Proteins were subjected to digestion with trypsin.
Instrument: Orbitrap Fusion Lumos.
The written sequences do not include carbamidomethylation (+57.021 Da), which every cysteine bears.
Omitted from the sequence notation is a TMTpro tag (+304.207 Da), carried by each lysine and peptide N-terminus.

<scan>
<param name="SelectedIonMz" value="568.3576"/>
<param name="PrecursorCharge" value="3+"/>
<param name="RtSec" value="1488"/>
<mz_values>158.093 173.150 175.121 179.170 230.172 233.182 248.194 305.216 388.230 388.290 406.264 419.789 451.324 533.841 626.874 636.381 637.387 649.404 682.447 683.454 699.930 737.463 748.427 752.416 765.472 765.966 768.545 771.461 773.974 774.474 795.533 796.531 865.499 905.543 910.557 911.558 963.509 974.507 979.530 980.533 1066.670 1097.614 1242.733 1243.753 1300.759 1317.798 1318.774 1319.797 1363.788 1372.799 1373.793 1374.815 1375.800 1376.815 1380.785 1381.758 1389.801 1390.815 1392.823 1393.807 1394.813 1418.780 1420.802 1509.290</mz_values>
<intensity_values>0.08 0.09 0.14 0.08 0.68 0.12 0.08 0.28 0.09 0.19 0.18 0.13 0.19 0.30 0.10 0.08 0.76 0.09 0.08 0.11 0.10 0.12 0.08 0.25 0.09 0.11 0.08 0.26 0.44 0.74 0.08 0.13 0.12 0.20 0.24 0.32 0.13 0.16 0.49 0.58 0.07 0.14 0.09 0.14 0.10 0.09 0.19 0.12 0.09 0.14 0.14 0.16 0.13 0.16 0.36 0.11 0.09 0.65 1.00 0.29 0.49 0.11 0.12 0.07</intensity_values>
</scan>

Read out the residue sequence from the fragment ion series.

The precursor's neutral mass is 1702.051 Da, given m/z 568.3576 and charge 3+.

y series from the C-terminal end, starting value H2O + H+ (19.018):
y1 451.324: +432.306 = K(+304.21)
y 637.387: +186.063 = possibly W, or A + D, or E + G
y 752.416: +115.029 = D
y 865.499: +113.083 = L/I
Subtracting the last y ion from MH+: 837.56 = possibly K(+304.21) + T, after taking off the terminal +304.21

b series | from N-terminus | start H+ (1.007):
b1 406.264: +405.257 = T with the terminal +304.21
b 1066.670: +660.406 = an unread stretch
Step from the last b ion to MH+ less water: 618.38 = possibly K(+304.21) + W

b 406.264 plus y 865.499 differs from the neutral mass plus two protons by 432.30 = K(+304.21)

That gives TKLD{186.063}K; these steps do not settle the rest. Leu and Ile weigh the same, so both are written L.

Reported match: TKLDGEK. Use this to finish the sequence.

186.063 Da is GE, whose residues add up to 186.064.
Whole peptide: calculated 1702.045 Da, measured 1702.051.

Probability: 99%
What each peak is:
intact tag 305.216
b1 406.264
b2(2+) 419.789
y1 451.324
b4(2+) 533.841
b6(2+) 626.874
y3 637.387
y6(2+) 649.404
y4 752.416
y5 865.499
b4 1066.670